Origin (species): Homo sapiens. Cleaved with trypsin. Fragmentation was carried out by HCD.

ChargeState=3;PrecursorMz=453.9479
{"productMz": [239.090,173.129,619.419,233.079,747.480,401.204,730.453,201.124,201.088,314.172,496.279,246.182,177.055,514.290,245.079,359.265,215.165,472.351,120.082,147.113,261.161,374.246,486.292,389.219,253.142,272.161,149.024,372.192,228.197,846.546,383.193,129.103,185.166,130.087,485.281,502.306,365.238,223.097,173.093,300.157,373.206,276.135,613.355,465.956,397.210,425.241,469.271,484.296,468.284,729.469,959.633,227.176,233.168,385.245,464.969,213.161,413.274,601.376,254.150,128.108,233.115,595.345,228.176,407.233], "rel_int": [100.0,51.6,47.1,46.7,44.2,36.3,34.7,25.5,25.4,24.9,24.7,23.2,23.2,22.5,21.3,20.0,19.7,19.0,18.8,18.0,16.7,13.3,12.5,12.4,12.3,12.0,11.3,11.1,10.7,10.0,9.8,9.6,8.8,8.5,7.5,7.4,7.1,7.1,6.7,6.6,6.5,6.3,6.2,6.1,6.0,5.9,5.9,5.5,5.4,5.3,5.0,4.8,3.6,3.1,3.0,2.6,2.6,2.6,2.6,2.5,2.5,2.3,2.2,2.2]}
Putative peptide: TVAELVQFLLVK, probability 0.99
Mods: none | Monoisotopic mass: 1358.8173 Da | Precursor error: +3.3 ppm | Cleavages seen: 10 of 11 | Species: Homo sapiens | Measured neutral mass: 1358.822 Da | Residues whose order the peaks leave open: T1-V2
Assignments:
a2	173.13
y5	619.42
y6	747.48
b4	401.20
y6-NH3	730.45
b2	201.12
int(AE)	201.09
int(AEL)	314.17
b5-H2O	496.28
y2	246.18
b5	514.29
y3	359.27
y4	472.35
immonium F	120.08
y1	147.11
int(FL)	261.16
y6 2+	374.25
a5	486.29
int(QFL)	389.22
b3	272.16
y7	846.55
b4-H2O	383.19
y1-H2O	129.10
int(LV-CO)	185.17
y1-NH3	130.09
int(QFLL)	502.31
int(AE-CO)	173.09
int(VAE)	300.16
a4	373.21
int(QF)	276.14
b6	613.36
y8	959.63
int(LL)	227.18
int(LV)	213.16
b3-H2O	254.15
b6-H2O	595.35